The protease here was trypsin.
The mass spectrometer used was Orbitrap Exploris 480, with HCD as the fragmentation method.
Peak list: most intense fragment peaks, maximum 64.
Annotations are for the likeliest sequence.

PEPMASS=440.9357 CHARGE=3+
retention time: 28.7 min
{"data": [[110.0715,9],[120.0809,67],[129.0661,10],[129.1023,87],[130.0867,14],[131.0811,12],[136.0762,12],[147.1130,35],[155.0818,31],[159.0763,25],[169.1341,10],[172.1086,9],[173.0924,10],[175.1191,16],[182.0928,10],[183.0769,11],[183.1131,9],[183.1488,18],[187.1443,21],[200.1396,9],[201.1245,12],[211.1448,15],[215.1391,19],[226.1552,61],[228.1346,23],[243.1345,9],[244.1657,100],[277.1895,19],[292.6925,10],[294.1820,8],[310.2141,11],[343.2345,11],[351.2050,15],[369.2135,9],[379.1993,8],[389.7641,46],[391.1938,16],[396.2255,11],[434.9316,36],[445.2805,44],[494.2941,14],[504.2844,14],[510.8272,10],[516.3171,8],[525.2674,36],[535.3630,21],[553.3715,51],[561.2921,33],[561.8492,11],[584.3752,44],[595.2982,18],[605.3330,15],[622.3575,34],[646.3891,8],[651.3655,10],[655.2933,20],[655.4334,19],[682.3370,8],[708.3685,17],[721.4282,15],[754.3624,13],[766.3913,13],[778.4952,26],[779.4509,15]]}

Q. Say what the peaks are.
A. 147.1130: y1 +K, 244.1657: y2 +P, 343.2345: y3 +V, 553.3715: y5 +PI, 277.1895: y5^2+, 389.7641: y7^2+ +PK, 510.8272: y9^2+ +LE, 129.1023: y1-H2O, 130.0867: y1-NH3, 226.1552: y2-H2O, 445.2805: y8-H2O^2+, 182.0928: b2-H2O, 183.0769: b2-NH3, 396.2255: b4-H2O, 525.2674: b5-H2O, 172.1086: a2, 434.9316: precursor-H2O^3+, 310.2141: internal-PIV, 535.3630: internal-PKPIV

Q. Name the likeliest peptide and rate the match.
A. {"QATLEPKPIVPK": "99%"}